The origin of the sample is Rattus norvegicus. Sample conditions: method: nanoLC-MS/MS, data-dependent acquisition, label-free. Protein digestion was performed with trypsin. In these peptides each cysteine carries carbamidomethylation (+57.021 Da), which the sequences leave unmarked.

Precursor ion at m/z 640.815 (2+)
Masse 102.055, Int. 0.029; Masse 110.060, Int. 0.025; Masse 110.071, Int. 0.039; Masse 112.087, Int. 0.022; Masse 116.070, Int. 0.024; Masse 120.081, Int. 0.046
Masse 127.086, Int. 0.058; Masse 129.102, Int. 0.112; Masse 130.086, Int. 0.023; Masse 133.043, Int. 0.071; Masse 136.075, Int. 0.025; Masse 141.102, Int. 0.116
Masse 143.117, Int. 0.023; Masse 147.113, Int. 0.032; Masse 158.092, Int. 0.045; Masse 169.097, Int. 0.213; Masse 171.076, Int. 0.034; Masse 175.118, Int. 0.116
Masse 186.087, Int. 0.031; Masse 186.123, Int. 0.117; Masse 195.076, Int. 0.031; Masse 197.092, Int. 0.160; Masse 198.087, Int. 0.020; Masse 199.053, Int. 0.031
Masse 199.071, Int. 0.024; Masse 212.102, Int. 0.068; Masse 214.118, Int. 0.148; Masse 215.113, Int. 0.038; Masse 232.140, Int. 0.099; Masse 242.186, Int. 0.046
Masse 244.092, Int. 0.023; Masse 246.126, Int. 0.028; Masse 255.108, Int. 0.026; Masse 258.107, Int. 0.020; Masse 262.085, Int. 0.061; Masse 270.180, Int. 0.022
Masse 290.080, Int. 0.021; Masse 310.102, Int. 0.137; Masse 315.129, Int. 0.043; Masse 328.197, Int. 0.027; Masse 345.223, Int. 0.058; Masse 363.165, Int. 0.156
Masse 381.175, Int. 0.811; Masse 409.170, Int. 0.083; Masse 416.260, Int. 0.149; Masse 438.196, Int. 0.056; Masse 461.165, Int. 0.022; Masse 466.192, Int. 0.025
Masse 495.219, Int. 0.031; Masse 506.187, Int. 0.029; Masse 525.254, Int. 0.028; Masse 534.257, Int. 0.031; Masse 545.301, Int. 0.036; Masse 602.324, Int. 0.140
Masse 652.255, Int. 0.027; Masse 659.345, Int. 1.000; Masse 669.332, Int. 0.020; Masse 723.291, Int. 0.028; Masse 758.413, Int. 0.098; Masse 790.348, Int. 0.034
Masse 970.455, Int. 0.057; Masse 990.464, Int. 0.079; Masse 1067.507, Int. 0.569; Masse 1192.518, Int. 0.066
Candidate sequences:
- VNPDD(-h2o)VGGEALGR (confidence 0.65)
- VNPD(-h2o)DVGGEALGR (confidence 0.25)
Fragment ions (best match):
| m/z | ion |
|---|---|
| 102.055 | E immonium |
| 112.087 | R-NH3 immonium |
| 158.092 | y1-NH3 |
| 175.118 | y1 |
| 186.123 | a2 |
| 197.092 | b2-NH3 |
| 212.102 | int(NP) |
| 214.118 | b2 |
| 215.113 | y2-NH3 |
| 232.140 | y2 |
| 244.092 | int(GGE) |
| 258.107 | int(GEA) |
| 310.102 | int(PDD(-h2o)) |
| 315.129 | int(GGEA) |
| 328.197 | y3-NH3 |
| 345.223 | y3 |
| 409.170 | b4-NH3 |
| 416.260 | y4 |
| 466.192 | int(PDD(-h2o)VG) |
| 506.187 | b5-NH3 |
| 525.254 | y11-H2O²⁺ |
| 534.257 | y11²⁺ |
| 545.301 | y5 |
| 602.324 | y6 |
| 659.345 | y7 |
| 758.413 | y8 |
| 970.455 | y10 |
| 1067.507 | y11 |